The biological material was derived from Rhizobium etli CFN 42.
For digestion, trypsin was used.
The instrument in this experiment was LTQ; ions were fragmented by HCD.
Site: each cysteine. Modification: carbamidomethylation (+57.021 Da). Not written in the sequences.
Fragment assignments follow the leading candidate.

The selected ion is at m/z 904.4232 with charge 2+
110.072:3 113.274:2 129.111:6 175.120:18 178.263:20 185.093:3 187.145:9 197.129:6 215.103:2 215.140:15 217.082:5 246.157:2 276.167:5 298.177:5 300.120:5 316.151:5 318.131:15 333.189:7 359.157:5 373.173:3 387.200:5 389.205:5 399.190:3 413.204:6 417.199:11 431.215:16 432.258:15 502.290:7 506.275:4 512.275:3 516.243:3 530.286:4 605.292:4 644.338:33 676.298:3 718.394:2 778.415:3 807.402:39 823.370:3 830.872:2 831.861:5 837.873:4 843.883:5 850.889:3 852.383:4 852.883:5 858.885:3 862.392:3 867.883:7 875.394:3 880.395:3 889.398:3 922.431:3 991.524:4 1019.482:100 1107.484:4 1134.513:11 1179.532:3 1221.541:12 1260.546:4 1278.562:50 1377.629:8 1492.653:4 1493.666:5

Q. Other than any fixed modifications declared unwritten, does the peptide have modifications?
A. None.

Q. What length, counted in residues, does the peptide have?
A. Its length is 17 residues.

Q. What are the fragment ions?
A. y1 +R = 175.120; y2 +A = 246.157; y3 +S = 333.189; y4 +V = 432.258; y6 +PD = 644.338; y7 +Y = 807.402; y8 +D = 922.431; y9 +P = 1019.482; y10 +D = 1134.513; y11 +S = 1221.541; y12 +G = 1278.562; y13 +V = 1377.629; y14 +D = 1492.653; b2 +IT = 215.140; b4 +TD = 431.215; b5 +V = 530.286; y12-H2O = 1260.546; b2-H2O = 197.129; b3-H2O = 298.177; b4-H2O = 413.204; b5-H2O = 512.275; a2 = 187.145; a5 = 502.290; internal DV = 215.103; internal TD = 217.082; internal SDP = 300.120; internal TDV = 316.151; internal TTD = 318.131; internal DVGS = 359.157; internal TDVG = 373.173; internal PDVS = 399.190; internal TTDV = 417.199; y14 iso1 = 1493.666

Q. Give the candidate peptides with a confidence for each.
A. ITTDVGSDPDYPDVSAR - 0.99

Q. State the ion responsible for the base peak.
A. For m/z 1019.482, the assignment is y9: the last 9 residues (PDYPDVSAR), charge 1+.